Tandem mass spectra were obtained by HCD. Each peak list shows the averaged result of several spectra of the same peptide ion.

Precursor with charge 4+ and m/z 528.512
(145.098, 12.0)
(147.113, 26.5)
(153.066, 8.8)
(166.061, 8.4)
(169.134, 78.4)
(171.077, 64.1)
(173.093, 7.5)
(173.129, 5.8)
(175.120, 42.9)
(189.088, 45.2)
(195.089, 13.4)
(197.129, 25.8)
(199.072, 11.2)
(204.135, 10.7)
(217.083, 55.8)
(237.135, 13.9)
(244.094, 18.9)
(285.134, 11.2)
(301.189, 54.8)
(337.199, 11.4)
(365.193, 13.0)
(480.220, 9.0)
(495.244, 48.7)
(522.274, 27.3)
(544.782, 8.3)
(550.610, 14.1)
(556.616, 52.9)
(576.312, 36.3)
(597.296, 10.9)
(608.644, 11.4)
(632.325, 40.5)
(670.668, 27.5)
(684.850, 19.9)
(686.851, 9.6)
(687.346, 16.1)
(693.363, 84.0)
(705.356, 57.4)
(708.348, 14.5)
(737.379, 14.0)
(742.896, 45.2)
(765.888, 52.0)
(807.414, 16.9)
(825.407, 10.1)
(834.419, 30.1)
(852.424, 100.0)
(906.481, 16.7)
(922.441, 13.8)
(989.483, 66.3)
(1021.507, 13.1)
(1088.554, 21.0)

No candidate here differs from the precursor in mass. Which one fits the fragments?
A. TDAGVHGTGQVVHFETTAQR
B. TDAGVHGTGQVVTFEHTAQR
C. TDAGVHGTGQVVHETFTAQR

Best fit: A
Matched b and y ions per candidate: 17 for A, 14 for B and 15 for C.

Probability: 99%
Fragment annotation: 175.12 -> y1 +R | 576.31 -> y5 | 705.36 -> y6 +E | 852.42 -> y7 +F | 989.48 -> y8 +H | 495.24 -> y8^2 | 1088.55 -> y9 +V | 544.78 -> y9^2 | 686.85 -> y12^2 +GQV | 737.38 -> y13^2 +T | 765.89 -> y14^2 +G | 834.42 -> y15^2 +H | 556.62 -> y15^3 | 608.64 -> y17^3 +GV | 632.33 -> y18^3 +A | 670.67 -> y19^3 +D | 217.08 -> b2 +TD | 687.35 -> y6-H2O | 825.41 -> y15-H2O^2 | 199.07 -> b2-H2O | 189.09 -> a2 | 145.10 -> internal TA-CO | 173.09 -> internal TA | 195.09 -> internal HG | 237.14 -> internal VH | 244.09 -> internal DAG | 285.13 -> internal HF | 365.19 -> internal AGVH